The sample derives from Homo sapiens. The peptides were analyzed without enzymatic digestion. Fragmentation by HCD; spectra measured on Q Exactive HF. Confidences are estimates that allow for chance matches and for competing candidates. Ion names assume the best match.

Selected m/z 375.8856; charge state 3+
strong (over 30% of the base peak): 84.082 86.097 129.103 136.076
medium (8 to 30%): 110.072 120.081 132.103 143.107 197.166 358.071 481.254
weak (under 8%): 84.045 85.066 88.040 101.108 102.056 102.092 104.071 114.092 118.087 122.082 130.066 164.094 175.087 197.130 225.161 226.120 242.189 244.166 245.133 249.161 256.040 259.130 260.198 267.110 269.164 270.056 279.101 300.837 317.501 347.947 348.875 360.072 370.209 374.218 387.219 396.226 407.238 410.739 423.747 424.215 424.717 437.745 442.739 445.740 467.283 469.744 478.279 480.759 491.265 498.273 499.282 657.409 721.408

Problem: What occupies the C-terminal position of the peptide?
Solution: The residue is leucine or isoleucine (L/I).

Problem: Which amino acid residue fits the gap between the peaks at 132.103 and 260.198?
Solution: With a residue mass of 128.095, lysine (K) matches the gap of 128.095.

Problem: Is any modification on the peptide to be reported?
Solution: Yes, it carries oxidation on M7.

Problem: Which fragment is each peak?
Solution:
mz,ion
84.082,immonium K-NH3
86.097,immonium L/I
136.076,immonium Y
132.103,y1+
370.209,prec-NH3+++
442.739,y7++
424.717,b7-H2O++
260.198,y2+
225.161,b2-NH3+
407.238,y3+
101.108,a1+
410.739,y7-CH4SO++
114.092,y1-H2O+
499.282,y8++
478.279,y4+
721.408,y6+
467.283,y8-CH4SO++
242.189,b2+
88.040,immonium D

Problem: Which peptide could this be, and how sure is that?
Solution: KIYDKAM(+15.99)KL
ID confidence: 0.99
Not ruled out: n/a

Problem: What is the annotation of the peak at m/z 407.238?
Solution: The peak at m/z 407.238 belongs to y3+, i.e. the last 3 residues (MKL), charge 1+.

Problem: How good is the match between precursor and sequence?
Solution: Taking 375.8827 as the calculated m/z, the error equals +7.6 ppm.

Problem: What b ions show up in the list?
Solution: b2.

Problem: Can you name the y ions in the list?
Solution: y1, y2, y3, y4, y6, y7 and y8.